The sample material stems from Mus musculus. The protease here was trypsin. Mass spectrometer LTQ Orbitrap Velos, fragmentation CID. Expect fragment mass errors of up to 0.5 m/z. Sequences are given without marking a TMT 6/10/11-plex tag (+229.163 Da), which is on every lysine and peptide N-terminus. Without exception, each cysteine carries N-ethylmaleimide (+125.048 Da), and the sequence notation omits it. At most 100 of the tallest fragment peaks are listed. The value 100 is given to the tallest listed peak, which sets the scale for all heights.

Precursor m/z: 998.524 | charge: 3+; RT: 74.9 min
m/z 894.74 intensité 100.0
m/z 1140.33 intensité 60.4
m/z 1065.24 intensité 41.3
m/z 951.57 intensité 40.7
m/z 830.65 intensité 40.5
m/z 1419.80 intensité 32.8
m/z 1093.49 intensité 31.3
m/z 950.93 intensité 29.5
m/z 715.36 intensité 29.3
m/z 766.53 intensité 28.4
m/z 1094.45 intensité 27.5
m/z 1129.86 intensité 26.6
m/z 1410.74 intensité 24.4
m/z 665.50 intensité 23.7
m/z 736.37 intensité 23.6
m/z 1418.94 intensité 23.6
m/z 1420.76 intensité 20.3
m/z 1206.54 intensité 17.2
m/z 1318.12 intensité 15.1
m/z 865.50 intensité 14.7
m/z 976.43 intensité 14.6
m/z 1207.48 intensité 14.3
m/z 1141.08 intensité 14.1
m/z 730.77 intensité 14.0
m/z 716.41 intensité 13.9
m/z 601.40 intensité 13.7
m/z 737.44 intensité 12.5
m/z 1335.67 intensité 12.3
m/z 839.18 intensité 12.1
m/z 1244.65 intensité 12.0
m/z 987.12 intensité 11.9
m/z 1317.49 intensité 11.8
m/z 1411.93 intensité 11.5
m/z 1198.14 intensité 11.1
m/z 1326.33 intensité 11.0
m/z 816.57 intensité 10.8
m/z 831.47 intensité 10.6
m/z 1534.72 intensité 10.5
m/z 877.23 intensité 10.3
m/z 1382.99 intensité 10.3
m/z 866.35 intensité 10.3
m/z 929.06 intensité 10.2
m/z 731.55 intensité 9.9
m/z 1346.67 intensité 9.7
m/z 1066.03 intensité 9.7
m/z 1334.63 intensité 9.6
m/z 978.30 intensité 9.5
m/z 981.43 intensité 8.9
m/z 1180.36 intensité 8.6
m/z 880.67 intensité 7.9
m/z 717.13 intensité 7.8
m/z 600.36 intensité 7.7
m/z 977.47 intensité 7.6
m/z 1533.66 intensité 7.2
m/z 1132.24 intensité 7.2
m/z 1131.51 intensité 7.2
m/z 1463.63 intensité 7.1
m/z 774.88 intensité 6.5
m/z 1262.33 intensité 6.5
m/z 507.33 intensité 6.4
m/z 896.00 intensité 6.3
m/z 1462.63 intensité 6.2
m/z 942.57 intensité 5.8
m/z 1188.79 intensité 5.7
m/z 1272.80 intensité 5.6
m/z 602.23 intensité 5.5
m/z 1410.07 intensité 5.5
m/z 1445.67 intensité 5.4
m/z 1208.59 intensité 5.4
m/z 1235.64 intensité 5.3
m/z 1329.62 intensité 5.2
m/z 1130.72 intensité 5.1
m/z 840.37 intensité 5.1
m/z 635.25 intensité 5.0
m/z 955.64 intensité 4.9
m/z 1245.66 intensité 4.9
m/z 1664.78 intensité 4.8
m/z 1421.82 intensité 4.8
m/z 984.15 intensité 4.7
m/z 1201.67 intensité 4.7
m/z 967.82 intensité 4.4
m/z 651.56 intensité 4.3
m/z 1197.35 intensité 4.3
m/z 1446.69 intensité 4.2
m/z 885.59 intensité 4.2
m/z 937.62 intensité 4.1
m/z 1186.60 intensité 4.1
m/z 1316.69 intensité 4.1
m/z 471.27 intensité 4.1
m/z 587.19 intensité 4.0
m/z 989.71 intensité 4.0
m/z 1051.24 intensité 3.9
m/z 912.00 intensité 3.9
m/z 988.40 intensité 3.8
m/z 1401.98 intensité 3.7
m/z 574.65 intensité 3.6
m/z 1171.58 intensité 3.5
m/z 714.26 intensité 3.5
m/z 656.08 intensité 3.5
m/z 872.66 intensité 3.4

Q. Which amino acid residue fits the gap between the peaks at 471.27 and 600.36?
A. Subtraction gives 129.09, which matches the residue mass of glutamate (E) (129.04).

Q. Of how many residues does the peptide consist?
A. Residues: 21.

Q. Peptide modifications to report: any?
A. None to report.

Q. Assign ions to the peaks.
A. 471.27 = b2, 507.33 = y4, 600.36 = b3, 601.40 = b6^2, 635.25 = y5, 665.50 = b7^2, 715.36 = b4, 716.41 = b4 M+1, 736.37 = y6, 737.44 = y6 M+1, 766.53 = b9^2, 830.65 = b10^2, 865.50 = y7, 866.35 = y7 M+1, 894.74 = b11^2, 950.93 = b12^2, 976.43 = y8-H2O, 1065.24 = b14^2, 1093.49 = y9, 1094.45 = y9 M+1, 1129.86 = b15^2, 1140.33 = y17^2, 1180.36 = b16^2, 1201.67 = b6, 1206.54 = y10, 1207.48 = y10 M+1, 1262.33 = y19^2, 1272.80 = b18^2, 1316.69 = y11-H2O, 1326.33 = y20^2, 1334.63 = y11, 1346.67 = b19^2, 1445.67 = y12-NH3, 1446.69 = y12-NH3 M+1, 1462.63 = y12, 1533.66 = y13, 1664.78 = y14

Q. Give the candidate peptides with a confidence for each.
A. LQEDKEQMAQQLVEETQGFQR
Certainty: 0.99